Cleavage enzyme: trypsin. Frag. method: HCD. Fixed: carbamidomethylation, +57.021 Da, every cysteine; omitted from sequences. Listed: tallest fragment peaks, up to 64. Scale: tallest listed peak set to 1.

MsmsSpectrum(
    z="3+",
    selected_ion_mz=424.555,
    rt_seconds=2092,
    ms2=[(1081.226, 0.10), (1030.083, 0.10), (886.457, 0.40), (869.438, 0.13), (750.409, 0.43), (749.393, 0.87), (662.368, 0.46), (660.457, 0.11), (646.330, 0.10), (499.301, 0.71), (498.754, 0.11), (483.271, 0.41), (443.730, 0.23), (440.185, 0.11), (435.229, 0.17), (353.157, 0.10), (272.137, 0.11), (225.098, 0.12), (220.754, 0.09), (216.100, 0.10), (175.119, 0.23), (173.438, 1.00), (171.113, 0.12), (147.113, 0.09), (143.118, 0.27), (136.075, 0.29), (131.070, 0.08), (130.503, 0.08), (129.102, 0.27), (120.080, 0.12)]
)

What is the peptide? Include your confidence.
VASQHSYPLNR
Probability: 99%

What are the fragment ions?
136.08 -> Y immonium | 143.12 -> a2 | 171.11 -> b2 | 175.12 -> y1 | 216.10 -> internal SQ | 225.10 -> internal HS | 272.14 -> y2-NH3 | 353.16 -> internal SQH | 443.73 -> y7(2+) | 498.75 -> y8-H2O(2+) | 499.30 -> y4 | 662.37 -> y5 | 749.39 -> y6 | 869.44 -> y7-NH3 | 886.46 -> y7

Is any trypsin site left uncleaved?
Missed sites: 0.